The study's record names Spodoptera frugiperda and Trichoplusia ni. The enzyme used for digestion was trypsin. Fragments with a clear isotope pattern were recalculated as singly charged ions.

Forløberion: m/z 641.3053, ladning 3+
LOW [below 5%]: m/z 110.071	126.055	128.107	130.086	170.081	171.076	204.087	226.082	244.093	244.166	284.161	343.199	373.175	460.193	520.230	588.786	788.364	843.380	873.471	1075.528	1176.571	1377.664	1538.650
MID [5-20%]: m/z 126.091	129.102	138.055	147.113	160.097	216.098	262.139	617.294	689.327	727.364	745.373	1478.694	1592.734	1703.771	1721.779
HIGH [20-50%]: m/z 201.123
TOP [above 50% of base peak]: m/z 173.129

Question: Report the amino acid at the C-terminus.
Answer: Residue: lysine (K).

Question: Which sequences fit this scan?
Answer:
1. SLENTSNTSDKPKEEDK 99%

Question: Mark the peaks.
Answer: [(147.113, "y1"), (262.139, "y2"), (520.230, "y4"), (745.373, "y6"), (873.471, "y7"), (1075.528, "y9"), (1176.571, "y10"), (588.786, "y10²⁺"), (1377.664, "y12"), (689.327, "y12²⁺"), (1478.694, "y13"), (1592.734, "y14"), (1721.779, "y15"), (201.123, "b2"), (129.102, "y1-H2O"), (130.086, "y1-NH3"), (373.175, "y3-H2O"), (727.364, "y6-H2O"), (788.364, "y14-NH3²⁺"), (1703.771, "y15-H2O"), (173.129, "a2"), (216.098, "int NT"), (226.082, "int EN-H2O"), (244.093, "int EN")]

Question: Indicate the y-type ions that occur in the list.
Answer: y1, y2, y4, y6, y7, y9, y10, y12, y13, y14 and y15.

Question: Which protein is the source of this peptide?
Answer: Proteasomal ubiquitin receptor ADRM1 homolog (SFRICE_000076, A0A2H1X332, Spodoptera frugiperda), residues 393 to 409; it is shared, with other genes numbering 1.